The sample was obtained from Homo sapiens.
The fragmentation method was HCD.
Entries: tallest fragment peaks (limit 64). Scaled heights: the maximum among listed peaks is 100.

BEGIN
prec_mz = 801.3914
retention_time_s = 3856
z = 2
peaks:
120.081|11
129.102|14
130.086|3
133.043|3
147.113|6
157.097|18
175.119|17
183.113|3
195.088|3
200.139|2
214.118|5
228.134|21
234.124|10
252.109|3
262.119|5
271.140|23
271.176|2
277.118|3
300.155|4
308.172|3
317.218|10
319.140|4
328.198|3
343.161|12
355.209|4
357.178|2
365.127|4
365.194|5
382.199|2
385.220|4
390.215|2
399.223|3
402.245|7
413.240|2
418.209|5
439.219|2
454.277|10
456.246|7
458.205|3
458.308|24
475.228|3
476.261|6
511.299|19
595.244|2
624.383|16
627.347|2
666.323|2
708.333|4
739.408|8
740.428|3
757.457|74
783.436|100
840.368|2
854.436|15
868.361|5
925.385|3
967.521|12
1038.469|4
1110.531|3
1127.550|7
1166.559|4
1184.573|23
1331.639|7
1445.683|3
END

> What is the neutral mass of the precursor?
A neutral mass of 1600.768 Da follows from (m/z − 1.00728) × 2.

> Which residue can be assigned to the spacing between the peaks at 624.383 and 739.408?
Here the gap is 115.025, a match for aspartate (D) with its residue mass of 115.027.

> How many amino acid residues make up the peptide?
14 residues.

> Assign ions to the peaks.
[(147.11, "y1 +K"), (317.22, "y3 +GI"), (454.28, "y4 +H"), (511.30, "y5 +G"), (624.38, "y6 +I"), (739.41, "y7 +D"), (854.44, "y8 +D"), (967.52, "y9 +L"), (1127.55, "y10 +C[+57.0215]"), (1184.57, "y11 +G"), (1331.64, "y12 +F"), (666.32, "y12^2+"), (1445.68, "y13 +N"), (157.10, "b1 +[+43.0058]-L"), (271.14, "b2 +N"), (418.21, "b3 +F"), (475.23, "b4 +G"), (130.09, "y1-17"), (1110.53, "y10-17"), (1166.56, "y11-18"), (458.21, "b4-17"), (129.10, "a1"), (390.22, "a3"), (252.11, "internal GHG"), (308.17, "internal IGH"), (319.14, "internal NFG"), (365.13, "internal FGC[+57.0215]"), (365.19, "internal IGHG"), (120.08, "F immonium"), (133.04, "C(cam) immonium")]

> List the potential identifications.
  [+43.0058]-LNFGC[+57.0215]LDDIGHGIK (99%)

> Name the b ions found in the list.
b1, b2, b3 and b4.

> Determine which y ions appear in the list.
y1, y3, y4, y5, y6, y7, y8, y9, y10, y11, y12 and y13.

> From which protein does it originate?
ABI gene family member 3 (ABI3, Q9P2A4), residues 141 to 154.